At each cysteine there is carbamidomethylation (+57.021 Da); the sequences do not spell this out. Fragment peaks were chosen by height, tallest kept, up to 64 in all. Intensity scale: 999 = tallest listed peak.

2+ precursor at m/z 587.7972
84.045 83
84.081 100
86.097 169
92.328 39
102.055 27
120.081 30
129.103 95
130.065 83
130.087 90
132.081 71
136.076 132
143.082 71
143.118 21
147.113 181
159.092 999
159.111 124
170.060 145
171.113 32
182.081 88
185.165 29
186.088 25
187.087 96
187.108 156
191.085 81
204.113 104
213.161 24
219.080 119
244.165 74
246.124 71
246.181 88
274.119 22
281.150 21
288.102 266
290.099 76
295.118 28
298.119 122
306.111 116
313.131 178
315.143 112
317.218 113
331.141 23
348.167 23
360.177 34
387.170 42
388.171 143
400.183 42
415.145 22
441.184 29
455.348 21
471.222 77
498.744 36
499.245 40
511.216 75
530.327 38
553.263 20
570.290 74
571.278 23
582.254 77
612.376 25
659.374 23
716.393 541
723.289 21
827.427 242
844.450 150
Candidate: GSWQGENVAVK (0.99)
Mods: none
Chemical formula: C51H79N15O17
Error: +1.7 ppm
Matched intensity: 52%
Bond coverage: 7 of 10
Protein's organism: Mus musculus
Neutral mass: 1173.580 Da
Ions assigned: 84.05 is imm E-H2O, 84.08 is imm K-NH3, 102.06 is imm E, 129.10 is y1-H2O, 130.09 is y1-NH3, 143.12 is VA-CO internal, 147.11 is y1, 159.09 is imm W, 171.11 is VA internal, 186.09 is QG internal, 246.12 is SW-CO internal, 246.18 is y2, 274.12 is SW internal, 313.13 is b3-H2O, 315.14 is WQ internal, 317.22 is y3, 331.14 is b3, 400.18 is GENV internal, 441.18 is b4-H2O, 530.33 is y5, 659.37 is y6, 716.39 is y7, 827.43 is y8-NH3, 844.45 is y8

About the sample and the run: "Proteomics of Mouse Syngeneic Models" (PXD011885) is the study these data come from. In terms of species, the sample is from Mus musculus. The digest was prepared with trypsin. Fragmentation: HCD; instrument: Q Exactive.